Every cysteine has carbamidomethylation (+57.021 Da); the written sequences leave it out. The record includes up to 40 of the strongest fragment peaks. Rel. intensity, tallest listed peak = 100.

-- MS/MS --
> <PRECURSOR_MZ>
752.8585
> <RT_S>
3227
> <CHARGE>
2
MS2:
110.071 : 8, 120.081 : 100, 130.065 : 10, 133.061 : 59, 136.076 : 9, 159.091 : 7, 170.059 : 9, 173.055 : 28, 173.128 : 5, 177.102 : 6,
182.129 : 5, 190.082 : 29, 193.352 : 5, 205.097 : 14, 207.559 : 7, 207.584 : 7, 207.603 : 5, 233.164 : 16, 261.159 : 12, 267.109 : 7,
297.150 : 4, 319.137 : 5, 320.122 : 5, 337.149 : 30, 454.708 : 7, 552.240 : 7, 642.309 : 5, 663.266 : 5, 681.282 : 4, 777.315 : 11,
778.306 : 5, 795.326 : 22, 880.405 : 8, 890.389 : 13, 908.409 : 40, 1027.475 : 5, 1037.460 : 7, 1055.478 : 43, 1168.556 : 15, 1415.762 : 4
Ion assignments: 133.061 y(1), 190.082 y(2), 337.149 y(3), 267.109 b(2), 552.240 b(5), 681.282 b(6), 795.326 b(7), 908.409 b(8), 454.708 b(8)^2+, 1055.478 b(9), 1168.556 b(10), 173.055 y(2)-17, 319.137 y(3)-18, 320.122 y(3)-17, 663.266 b(6)-18, 777.315 b(7)-18, 778.306 b(7)-17, 1037.460 b(9)-18, 177.102 internal FG-28, 205.097 internal FG, 233.164 internal IF-28, 261.159 internal IF, 110.071 imm(H), 120.081 imm(F)
Interpretation: EHVGEENIFIFGN
Estimated confidence: firm, 99%
Alternatives: none found
Modifications: none | Intensity explained: 82% | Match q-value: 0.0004 | Precursor neutral mass: 1503.702 Da | Termini: one end was not made by the enzyme

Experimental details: Cleavage enzyme: trypsin. Acquisition details: instrument Q Exactive, fragmentation HCD.